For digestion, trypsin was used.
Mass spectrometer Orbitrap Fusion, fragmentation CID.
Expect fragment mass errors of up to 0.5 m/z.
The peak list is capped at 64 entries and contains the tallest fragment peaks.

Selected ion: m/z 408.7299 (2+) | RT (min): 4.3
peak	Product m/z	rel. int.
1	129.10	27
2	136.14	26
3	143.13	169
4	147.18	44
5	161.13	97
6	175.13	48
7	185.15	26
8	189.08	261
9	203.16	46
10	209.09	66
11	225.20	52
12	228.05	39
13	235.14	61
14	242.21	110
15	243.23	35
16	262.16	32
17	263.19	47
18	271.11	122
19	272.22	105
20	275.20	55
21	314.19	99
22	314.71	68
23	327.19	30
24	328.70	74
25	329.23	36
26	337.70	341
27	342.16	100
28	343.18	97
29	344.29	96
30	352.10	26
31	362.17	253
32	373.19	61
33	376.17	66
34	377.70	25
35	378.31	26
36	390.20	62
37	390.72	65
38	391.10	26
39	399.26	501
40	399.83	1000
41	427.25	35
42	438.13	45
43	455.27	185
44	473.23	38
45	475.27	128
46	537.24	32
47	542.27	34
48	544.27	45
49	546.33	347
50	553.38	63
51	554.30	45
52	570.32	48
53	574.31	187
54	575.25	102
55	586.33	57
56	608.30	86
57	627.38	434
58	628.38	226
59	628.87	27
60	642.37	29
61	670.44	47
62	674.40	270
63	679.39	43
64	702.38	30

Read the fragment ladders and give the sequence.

Precursor m/z 408.7299, charge 2+, neutral mass 815.445 Da.

y series | from C-terminus | start H2O + H+ (19.018):
y1 147.18: +128.16 = K/Q
y2 275.20: +128.02 = K/Q
y3 362.17: +86.97 = S
y4 475.27: +113.10 = L/I
y5 546.33: +71.06 = A
y6 674.40: +128.07 = K/Q
Beyond the last y ion, up to the whole peptide (MH+): 142.05 = possibly A + A

b ladder, read from the N-terminal end, beginning with a proton (1.007):
b2 143.13: +142.12 = possibly A + A
b3 271.11: +127.98 = K/Q
b4 342.16: +71.05 = A
b5 455.27: +113.11 = L/I
b6 542.27: +87.00 = S
b7 670.44: +128.17 = K/Q
Mass difference, last b ion to MH+ minus H2O: 128.00 = K/Q

These singly charged ions give only part of the sequence: [142.12](K/Q)ALS(K/Q)(K/Q). Mass does not tell L from I, so L stands for either.

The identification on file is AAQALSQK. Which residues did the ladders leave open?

142.12 = AA (calculated 142.074)
The whole peptide comes to 815.450 Da, against 815.445 measured.

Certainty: 99%
Ions assigned:
m/z 147.18: y1
m/z 275.20: y2
m/z 362.17: y3
m/z 475.27: y4
m/z 546.33: y5
m/z 674.40: y6
m/z 337.70: y6++
m/z 143.13: b2
m/z 271.11: b3
m/z 342.16: b4
m/z 455.27: b5
m/z 542.27: b6
m/z 670.44: b7
m/z 129.10: y1-H2O
m/z 314.19: a4
m/z 427.25: a5
m/z 642.37: a7
m/z 399.83: precursor-H2O++